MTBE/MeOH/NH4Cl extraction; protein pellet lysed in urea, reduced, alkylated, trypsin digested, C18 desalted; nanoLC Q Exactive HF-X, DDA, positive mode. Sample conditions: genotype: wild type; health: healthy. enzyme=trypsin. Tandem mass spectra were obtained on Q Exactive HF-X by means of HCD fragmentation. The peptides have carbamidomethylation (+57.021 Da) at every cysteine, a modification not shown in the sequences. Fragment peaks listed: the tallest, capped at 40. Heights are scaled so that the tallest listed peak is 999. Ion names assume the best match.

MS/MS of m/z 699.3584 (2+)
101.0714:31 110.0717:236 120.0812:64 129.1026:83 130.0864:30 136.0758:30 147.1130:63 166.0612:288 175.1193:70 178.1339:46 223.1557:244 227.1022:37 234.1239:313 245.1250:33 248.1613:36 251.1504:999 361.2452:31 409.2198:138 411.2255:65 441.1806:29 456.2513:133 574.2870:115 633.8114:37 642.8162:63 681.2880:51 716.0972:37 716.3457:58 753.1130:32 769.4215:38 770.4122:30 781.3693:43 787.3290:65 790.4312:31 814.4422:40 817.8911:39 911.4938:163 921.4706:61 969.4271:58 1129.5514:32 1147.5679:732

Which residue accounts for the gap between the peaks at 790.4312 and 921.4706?
The interval measures 131.0394 and matches methionine (M), residue mass 131.0405.

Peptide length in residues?
12 amino acid residues.

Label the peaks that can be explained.
110.07 imm(H)
129.10 y1-H2O
130.09 y1-NH3
147.11 y1
223.16 a2
227.10 int PE
248.16 y2
251.15 b2
361.25 y3
574.29 y10++
633.81 y11-H2O++
642.82 y11++
790.43 y7
921.47 y8
1129.55 y10-H2O
1147.57 y10

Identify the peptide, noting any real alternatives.
LHPEMSNLDLTK 99%

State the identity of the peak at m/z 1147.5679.
m/z 1147.5679 is y10: the last 10 residues (PEMSNLDLTK), charge 1+.